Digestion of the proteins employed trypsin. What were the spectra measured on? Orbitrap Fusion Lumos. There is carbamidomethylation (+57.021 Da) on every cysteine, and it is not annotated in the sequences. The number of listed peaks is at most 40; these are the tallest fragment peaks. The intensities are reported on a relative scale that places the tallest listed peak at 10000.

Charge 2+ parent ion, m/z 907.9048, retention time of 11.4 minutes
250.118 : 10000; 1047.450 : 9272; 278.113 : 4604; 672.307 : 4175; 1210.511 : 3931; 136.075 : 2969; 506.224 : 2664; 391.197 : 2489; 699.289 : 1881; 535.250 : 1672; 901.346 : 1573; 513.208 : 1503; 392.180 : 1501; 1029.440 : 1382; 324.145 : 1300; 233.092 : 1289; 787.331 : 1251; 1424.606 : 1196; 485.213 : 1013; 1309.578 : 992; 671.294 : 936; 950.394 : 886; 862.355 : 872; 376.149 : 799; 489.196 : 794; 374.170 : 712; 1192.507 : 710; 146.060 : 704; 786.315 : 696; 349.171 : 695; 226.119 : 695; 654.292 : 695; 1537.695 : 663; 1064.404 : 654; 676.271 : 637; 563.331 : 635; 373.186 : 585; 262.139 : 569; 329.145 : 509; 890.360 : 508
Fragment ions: 262.14: y2, 349.17: y3, 535.25: y4, 672.31: y5, 787.33: y6, 950.39: y7, 1047.45: y8, 1210.51: y9, 1309.58: y10, 1424.61: y11, 1537.70: y12, 278.11: b2, 391.20: b3, 506.22: b4, 654.29: y5-H2O, 1029.44: y8-H2O, 1192.51: y9-H2O, 373.19: b3-H2O, 374.17: b3-NH3, 489.20: b4-NH3, 250.12: a2, 324.15: internal HW, 376.15: internal PYD, 392.18: internal YLD, 513.21: internal PYDH, 699.29: internal PYDHW, 786.32: internal PYDHWS, 136.08: immonium Y
Call: NYLDVYPYDHWSDK [99%]
Formula: C85H111N19O26
Error: +0.2 ppm
Intensity explained: 86%
Backbone bonds with an ion: 11 of 13
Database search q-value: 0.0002
Precursor neutral mass: 1813.795 Da